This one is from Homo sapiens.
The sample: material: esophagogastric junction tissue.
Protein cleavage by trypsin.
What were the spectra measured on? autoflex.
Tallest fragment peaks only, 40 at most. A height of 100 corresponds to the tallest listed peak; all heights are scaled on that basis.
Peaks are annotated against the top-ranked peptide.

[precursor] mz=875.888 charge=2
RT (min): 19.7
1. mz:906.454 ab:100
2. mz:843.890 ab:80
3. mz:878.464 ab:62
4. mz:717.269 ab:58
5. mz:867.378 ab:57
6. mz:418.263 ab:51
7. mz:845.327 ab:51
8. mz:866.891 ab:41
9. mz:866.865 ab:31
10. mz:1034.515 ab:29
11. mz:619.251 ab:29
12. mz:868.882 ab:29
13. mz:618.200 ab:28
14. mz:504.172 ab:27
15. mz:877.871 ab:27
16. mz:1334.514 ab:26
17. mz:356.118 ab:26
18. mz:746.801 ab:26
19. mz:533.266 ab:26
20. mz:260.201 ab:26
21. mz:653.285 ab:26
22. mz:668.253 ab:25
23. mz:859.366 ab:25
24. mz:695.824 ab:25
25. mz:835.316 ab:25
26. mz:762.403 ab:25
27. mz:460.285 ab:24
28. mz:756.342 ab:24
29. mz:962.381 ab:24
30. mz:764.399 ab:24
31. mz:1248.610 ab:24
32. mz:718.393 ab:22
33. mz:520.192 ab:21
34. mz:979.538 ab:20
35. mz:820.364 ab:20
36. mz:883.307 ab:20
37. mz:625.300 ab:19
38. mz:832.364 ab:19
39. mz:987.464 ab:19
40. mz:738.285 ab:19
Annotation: 260.201 = y2 +IK, 418.263 = y4 +SA, 762.403 = y7 +TQD, 906.454 = y9 +GS, 1034.515 = y10 +Q, 1248.610 = y12 +DV, 832.364 = y15++ +HMM[Oxidation], 618.200 = b5, 717.269 = b6 +V, 845.327 = b7 +Q, 843.890 = prec-CH4SO++, 866.891 = prec-H2O++, 867.378 = prec-NH3++
Best match: SHMM[Oxidation]DVQGSTQDSAIK
Chance of being right: 75%
Close rivals: SHM[Oxidation]MDVQGSTQDSAIK (confidence 20%)
Taxon: Homo sapiens
Precursor neutral mass: 1749.761 Da